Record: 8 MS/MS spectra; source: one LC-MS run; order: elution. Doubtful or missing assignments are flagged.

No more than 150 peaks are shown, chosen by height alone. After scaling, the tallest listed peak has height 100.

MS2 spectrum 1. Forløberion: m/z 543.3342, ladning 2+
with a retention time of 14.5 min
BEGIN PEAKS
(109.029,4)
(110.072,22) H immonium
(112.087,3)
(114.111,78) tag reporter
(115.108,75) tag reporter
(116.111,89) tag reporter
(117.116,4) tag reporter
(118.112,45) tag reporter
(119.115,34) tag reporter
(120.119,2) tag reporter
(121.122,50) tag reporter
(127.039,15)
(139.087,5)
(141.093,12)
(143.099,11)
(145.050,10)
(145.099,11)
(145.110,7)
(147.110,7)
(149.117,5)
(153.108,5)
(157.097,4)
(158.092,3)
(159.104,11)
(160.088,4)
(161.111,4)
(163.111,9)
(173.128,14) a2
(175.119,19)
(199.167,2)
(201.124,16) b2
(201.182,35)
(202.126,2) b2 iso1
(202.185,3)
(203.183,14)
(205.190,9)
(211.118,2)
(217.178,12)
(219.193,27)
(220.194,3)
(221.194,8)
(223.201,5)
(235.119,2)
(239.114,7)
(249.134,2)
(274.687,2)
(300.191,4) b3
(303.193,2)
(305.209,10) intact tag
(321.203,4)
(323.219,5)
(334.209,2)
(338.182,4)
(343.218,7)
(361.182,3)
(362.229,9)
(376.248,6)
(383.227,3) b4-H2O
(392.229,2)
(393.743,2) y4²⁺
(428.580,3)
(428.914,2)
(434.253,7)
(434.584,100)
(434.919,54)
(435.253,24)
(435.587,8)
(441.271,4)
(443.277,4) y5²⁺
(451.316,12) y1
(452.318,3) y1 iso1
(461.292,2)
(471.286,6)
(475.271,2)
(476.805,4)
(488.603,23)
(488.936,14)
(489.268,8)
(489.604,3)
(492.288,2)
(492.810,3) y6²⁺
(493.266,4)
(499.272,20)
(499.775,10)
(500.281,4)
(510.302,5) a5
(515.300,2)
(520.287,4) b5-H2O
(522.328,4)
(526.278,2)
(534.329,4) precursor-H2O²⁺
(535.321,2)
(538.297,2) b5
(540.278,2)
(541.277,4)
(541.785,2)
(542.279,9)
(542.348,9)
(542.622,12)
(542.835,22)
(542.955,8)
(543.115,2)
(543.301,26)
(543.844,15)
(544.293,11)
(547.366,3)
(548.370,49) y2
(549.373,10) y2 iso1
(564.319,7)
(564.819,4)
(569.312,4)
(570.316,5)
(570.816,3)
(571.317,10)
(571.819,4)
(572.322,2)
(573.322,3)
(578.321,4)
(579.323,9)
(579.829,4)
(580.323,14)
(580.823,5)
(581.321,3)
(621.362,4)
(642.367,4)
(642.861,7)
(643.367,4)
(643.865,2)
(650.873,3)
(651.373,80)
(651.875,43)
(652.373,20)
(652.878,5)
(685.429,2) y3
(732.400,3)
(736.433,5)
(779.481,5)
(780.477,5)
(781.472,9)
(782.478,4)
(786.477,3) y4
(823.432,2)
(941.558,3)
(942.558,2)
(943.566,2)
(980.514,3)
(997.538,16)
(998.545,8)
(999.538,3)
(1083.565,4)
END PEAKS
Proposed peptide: TVVTHPK[iTRAQ8plex], high
Protein match: Clu domain-containing protein (C7M84_025309, A0A3R7MN88); Observed mass: 1084.654 Da

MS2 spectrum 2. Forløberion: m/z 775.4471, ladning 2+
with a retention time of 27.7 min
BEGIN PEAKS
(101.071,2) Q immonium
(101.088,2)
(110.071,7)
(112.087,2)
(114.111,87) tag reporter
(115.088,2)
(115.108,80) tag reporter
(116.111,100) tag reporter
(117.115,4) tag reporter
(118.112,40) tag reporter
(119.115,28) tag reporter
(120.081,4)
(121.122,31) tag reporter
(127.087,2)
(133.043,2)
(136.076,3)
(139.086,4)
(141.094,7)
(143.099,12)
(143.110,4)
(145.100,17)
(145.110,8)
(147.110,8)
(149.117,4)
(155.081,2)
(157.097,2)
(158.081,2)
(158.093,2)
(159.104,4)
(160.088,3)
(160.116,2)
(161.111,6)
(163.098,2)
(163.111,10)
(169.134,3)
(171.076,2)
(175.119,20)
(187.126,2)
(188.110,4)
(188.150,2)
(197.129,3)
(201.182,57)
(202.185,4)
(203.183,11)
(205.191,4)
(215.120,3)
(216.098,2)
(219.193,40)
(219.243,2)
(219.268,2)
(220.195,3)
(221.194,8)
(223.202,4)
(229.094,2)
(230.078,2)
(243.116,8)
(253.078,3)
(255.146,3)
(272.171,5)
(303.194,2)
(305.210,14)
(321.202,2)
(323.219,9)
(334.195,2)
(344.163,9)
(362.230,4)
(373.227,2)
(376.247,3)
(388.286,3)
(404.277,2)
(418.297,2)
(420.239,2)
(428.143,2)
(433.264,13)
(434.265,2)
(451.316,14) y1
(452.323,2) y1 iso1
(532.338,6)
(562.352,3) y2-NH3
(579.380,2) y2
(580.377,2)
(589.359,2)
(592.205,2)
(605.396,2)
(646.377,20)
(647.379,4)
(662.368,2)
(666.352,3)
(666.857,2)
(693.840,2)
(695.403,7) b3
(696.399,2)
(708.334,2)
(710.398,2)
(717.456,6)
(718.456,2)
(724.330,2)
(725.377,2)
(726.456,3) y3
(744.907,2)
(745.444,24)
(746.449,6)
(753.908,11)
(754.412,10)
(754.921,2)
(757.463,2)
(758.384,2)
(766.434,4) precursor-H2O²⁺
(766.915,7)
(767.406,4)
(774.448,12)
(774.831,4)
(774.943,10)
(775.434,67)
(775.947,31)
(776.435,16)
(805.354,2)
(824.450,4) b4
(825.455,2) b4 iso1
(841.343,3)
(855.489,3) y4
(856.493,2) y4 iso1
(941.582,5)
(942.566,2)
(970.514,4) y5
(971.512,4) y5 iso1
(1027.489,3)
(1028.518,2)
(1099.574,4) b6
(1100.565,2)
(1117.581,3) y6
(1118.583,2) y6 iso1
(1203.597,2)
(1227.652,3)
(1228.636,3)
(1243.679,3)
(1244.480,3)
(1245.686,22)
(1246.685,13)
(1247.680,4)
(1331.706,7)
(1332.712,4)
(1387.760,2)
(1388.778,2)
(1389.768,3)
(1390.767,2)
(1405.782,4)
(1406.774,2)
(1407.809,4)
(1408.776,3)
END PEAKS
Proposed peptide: K[iTRAQ8plex]FDEFQK[iTRAQ8plex], moderate; alternatively [iTRAQ8plex]-KFDEFQK[iTRAQ8plex], very low
The peaks do not settle the modification site.
Observed mass: 1548.880 Da

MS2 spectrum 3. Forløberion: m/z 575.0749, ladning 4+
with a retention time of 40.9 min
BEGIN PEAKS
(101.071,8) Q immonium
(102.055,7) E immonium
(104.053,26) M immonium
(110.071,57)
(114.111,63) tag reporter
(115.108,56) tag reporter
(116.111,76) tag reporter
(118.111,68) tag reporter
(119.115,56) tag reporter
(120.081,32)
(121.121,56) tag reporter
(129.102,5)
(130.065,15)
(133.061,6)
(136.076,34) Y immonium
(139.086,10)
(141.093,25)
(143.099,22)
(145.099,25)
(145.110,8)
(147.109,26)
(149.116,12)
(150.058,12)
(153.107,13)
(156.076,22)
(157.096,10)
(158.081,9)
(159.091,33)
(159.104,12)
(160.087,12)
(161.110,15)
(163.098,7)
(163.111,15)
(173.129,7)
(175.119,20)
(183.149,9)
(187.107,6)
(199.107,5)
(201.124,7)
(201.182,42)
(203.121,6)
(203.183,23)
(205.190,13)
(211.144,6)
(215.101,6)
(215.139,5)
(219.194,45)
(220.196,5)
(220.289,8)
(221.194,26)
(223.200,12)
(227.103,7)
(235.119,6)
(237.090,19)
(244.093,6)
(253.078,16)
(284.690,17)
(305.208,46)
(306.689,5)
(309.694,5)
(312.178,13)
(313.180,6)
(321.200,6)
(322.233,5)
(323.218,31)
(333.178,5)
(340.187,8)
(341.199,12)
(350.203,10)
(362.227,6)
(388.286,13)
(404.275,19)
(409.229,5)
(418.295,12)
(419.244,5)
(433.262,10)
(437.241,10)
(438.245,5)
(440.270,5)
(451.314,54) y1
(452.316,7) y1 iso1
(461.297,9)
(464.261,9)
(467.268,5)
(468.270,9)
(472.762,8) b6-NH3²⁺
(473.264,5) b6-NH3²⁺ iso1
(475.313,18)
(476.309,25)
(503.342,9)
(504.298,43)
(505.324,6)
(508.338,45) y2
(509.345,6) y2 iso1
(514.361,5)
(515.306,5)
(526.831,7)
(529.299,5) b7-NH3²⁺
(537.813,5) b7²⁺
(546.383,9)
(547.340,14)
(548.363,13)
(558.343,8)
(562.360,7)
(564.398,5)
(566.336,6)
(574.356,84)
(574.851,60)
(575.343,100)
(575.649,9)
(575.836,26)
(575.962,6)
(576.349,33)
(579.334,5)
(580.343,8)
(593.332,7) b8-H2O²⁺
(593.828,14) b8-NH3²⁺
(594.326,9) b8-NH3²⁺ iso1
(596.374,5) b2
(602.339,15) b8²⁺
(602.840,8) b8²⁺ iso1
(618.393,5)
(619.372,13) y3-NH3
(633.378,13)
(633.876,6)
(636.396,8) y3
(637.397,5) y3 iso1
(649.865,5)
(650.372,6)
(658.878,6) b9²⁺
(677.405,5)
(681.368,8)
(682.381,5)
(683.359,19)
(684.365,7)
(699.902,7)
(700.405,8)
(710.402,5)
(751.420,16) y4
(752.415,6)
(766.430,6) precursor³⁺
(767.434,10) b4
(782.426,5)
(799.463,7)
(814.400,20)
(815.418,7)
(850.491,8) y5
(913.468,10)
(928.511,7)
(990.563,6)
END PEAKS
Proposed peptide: K[iTRAQ8plex]YNGPPLEIMVDQGK[iTRAQ8plex], high
Protein match: S-formylglutathione hydrolase (C7M84_002158, A0A3R7QHJ7); Observed mass: 2296.270 Da

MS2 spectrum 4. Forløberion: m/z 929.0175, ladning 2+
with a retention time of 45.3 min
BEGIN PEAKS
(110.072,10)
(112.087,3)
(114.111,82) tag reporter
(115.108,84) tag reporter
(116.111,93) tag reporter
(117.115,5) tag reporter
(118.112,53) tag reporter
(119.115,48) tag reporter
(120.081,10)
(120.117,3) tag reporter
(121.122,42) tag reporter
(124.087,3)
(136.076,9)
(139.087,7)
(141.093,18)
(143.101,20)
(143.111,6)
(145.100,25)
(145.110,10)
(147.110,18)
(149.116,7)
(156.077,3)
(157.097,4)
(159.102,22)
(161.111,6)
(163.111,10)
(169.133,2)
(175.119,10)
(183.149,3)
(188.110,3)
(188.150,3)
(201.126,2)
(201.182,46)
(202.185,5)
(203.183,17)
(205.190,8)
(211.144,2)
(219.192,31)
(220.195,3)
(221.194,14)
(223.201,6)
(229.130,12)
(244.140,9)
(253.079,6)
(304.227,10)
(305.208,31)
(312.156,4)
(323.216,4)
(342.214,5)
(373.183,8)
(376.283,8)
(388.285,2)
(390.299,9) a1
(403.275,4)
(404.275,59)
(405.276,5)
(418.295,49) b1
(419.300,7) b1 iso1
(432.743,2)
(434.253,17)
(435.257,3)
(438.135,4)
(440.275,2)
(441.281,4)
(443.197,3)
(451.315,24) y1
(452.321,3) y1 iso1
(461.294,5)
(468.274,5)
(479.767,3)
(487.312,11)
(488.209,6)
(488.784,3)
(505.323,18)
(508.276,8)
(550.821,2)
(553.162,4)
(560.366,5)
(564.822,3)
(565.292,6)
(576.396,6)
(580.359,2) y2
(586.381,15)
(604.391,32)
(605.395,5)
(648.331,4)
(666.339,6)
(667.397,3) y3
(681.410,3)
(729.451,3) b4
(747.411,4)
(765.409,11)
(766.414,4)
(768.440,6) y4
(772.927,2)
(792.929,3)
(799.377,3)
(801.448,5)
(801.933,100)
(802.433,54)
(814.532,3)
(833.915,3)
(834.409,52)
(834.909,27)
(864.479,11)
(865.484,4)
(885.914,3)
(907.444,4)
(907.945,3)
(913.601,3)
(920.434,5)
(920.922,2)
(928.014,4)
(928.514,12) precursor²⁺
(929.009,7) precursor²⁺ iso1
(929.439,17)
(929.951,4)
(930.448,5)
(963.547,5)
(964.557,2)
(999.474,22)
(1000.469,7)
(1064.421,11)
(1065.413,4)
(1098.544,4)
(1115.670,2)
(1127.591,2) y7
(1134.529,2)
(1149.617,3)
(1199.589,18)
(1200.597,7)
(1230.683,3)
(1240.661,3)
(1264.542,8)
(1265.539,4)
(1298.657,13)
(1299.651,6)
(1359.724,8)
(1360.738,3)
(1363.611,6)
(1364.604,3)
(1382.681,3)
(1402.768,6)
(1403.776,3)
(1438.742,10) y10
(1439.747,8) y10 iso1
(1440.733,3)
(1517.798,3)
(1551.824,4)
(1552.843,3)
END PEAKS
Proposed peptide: [iTRAQ8plex]-LPVDMLDTSEK[iTRAQ8plex] via the M+1 peak, very low
Observed mass: 1856.020 Da (M+1 peak)

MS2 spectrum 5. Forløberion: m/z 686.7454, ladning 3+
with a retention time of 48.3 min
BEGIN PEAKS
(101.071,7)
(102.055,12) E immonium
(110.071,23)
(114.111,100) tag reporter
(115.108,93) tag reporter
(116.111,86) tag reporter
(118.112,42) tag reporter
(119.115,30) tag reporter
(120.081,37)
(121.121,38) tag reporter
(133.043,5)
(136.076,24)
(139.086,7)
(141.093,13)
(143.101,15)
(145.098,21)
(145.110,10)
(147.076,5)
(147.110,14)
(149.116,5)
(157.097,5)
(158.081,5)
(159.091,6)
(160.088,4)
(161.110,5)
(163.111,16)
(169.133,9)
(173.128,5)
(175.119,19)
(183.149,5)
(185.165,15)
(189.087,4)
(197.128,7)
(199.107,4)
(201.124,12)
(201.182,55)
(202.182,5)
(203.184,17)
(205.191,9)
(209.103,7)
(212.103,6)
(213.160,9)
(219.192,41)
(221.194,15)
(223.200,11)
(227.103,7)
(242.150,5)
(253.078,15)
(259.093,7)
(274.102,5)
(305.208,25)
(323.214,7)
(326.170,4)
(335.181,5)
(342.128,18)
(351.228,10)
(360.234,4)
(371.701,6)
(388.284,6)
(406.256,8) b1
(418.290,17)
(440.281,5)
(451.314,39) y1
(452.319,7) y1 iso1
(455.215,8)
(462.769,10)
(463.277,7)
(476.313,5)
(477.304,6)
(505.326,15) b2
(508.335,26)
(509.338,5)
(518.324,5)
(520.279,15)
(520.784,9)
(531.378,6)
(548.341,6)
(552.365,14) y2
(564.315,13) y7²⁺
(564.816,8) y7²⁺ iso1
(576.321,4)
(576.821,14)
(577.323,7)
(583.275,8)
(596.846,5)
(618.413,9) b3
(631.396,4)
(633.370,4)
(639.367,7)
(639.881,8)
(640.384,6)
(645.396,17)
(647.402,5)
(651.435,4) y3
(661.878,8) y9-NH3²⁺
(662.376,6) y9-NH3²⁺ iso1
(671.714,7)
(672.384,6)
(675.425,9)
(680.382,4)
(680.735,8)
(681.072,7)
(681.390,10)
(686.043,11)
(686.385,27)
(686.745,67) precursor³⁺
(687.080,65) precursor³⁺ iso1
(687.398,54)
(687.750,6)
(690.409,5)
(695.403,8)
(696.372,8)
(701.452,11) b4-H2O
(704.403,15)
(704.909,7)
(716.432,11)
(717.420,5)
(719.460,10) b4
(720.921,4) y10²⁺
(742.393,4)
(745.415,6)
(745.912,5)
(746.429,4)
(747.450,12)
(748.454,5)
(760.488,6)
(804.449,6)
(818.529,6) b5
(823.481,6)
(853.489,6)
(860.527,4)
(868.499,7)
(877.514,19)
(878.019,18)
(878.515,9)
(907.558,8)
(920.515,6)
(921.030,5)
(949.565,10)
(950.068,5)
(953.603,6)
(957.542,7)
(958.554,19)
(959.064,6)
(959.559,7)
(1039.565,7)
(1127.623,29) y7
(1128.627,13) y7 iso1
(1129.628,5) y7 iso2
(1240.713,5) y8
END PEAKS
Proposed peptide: [iTRAQ8plex]-TVITVLPVEEVTK[iTRAQ8plex] and a sodium ion in place of a proton (+21.982 Da), position not fixed by the fragments, high
Protein match: Proteasome subunit alpha type (C7M84_016797, A0A423SM29); Observed mass: 2057.214 Da

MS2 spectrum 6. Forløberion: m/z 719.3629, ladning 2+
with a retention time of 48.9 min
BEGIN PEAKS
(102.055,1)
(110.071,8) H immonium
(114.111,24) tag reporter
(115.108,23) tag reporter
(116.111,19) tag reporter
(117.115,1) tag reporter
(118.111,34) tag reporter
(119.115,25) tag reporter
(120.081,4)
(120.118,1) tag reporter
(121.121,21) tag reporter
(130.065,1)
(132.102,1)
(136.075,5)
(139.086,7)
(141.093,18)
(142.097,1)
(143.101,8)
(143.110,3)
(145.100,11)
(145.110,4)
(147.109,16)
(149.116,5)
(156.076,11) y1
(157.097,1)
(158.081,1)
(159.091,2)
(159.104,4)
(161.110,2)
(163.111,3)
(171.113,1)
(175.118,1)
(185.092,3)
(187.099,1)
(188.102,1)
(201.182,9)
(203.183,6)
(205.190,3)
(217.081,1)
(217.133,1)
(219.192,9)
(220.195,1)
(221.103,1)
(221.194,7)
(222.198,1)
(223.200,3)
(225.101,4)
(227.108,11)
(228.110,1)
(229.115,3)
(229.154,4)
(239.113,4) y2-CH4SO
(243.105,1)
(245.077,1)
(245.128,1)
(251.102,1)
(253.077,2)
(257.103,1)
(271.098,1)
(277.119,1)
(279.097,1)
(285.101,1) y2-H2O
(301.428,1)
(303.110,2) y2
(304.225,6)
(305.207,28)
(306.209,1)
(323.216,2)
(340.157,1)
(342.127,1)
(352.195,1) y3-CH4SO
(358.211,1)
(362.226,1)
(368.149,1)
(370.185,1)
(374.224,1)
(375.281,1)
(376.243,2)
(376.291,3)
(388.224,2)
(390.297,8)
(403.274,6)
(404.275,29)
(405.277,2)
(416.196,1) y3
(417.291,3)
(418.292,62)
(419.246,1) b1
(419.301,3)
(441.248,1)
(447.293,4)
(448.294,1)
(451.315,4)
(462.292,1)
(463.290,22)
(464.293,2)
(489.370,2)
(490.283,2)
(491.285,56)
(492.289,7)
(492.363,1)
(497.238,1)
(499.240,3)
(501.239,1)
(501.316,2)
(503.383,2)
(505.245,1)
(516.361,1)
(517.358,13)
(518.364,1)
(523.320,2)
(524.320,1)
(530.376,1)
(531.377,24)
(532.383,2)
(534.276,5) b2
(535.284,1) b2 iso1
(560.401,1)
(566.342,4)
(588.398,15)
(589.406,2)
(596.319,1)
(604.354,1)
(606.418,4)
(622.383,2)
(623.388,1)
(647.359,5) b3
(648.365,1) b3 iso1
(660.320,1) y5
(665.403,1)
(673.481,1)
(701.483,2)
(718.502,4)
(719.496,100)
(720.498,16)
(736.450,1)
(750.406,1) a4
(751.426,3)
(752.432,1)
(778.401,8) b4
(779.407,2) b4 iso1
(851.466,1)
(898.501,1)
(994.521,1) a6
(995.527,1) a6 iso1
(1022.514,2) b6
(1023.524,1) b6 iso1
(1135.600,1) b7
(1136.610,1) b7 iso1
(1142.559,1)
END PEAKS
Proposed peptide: [iTRAQ8plex]-NDLMPFLM[Oxidation]H, low
Observed mass: 1436.711 Da

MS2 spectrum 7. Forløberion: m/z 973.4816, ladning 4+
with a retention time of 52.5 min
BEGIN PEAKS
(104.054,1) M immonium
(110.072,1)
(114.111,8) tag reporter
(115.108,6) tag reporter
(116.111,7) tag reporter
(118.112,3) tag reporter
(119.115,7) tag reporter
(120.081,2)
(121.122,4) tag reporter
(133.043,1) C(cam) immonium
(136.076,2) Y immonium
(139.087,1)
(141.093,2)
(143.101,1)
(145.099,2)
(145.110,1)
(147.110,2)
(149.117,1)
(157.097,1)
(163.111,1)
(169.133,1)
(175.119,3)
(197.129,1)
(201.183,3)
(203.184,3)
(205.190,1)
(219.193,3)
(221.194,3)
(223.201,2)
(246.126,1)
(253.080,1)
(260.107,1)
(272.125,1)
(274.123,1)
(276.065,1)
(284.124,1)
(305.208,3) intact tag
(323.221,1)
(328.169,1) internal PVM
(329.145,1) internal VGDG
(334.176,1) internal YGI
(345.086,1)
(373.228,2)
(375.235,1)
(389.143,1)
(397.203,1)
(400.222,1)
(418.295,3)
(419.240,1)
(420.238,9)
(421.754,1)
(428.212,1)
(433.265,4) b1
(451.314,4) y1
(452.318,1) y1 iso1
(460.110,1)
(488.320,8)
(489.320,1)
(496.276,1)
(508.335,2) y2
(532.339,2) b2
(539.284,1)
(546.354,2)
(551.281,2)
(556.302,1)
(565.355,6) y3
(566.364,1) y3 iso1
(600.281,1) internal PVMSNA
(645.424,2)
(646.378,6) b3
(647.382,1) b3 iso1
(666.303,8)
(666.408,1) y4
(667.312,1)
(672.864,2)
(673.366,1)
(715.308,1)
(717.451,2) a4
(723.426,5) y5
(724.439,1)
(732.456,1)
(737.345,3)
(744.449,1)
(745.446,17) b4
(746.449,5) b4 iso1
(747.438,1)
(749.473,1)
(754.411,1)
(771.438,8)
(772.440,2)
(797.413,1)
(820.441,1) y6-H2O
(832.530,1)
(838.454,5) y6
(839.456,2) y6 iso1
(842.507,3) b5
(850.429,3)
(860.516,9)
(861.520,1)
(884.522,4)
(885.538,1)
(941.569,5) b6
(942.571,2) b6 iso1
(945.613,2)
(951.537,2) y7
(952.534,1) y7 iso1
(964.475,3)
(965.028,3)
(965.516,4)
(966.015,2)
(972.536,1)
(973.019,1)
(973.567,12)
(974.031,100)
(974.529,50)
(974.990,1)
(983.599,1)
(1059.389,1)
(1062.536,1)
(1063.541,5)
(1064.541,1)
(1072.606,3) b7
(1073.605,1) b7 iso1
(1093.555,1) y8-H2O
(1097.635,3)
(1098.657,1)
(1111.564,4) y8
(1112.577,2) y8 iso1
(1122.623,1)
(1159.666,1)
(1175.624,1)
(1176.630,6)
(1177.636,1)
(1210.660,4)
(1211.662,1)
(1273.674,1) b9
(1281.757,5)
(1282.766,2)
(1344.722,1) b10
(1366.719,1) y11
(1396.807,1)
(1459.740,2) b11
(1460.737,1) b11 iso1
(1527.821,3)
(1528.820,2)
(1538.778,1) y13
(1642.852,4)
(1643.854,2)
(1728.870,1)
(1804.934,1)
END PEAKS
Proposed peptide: [iTRAQ8plex]-QVNVPVMSNADC[Carbamidomethyl]DSVYGIVGDGVVC[Carbamidomethyl]IDGTGGK[iTRAQ8plex], moderate
Observed mass: 3889.897 Da

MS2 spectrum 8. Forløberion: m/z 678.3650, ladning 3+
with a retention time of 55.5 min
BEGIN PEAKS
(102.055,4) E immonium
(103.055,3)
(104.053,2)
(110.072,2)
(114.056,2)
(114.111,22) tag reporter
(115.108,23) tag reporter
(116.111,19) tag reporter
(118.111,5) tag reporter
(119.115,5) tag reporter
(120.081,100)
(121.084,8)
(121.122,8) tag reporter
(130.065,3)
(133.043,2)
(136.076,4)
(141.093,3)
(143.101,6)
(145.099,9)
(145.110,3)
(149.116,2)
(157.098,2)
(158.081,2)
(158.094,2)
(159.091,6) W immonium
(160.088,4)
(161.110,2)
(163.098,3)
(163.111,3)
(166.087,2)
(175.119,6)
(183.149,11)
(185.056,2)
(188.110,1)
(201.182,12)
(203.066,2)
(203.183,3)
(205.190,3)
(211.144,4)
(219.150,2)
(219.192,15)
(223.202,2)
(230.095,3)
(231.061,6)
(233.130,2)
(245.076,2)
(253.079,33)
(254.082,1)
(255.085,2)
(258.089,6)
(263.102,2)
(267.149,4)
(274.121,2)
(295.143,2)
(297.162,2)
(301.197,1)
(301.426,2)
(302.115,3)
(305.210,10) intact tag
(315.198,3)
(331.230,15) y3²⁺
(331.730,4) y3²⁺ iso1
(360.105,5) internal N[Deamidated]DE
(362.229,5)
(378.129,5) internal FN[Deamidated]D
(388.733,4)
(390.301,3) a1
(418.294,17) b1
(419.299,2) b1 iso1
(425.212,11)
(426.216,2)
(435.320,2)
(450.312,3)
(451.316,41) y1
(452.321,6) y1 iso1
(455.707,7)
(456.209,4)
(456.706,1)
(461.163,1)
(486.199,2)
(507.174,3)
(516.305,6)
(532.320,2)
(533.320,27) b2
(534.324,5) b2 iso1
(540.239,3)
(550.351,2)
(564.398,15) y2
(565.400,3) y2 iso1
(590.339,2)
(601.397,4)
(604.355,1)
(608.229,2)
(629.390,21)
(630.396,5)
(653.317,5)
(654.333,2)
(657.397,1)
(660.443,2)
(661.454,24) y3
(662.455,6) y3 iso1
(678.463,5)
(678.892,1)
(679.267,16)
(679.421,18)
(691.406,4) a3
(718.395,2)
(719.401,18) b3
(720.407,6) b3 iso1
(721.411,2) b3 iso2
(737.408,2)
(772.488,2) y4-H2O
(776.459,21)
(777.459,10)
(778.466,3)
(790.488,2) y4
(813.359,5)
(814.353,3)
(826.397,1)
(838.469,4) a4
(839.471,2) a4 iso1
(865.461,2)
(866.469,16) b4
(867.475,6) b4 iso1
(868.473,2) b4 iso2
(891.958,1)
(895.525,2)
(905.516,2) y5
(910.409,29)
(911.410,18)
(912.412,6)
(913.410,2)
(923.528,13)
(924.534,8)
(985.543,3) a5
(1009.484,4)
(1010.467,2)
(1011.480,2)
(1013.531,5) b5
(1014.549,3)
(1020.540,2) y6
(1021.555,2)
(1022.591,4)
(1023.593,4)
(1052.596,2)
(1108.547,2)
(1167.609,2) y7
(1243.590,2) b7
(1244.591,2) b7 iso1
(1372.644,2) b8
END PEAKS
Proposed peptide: [iTRAQ8plex]-IDWFFN[Deamidated]DEPLK[iTRAQ8plex], very high
Observed mass: 2032.073 Da

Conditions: Derived from Penaeus vannamei. Sample details: material: hepatopancreas; treatment: white spot syndrome virus infection; time: 12 h post infection. Digestion enzyme: trypsin. Analysis was carried out on Q Exactive HF.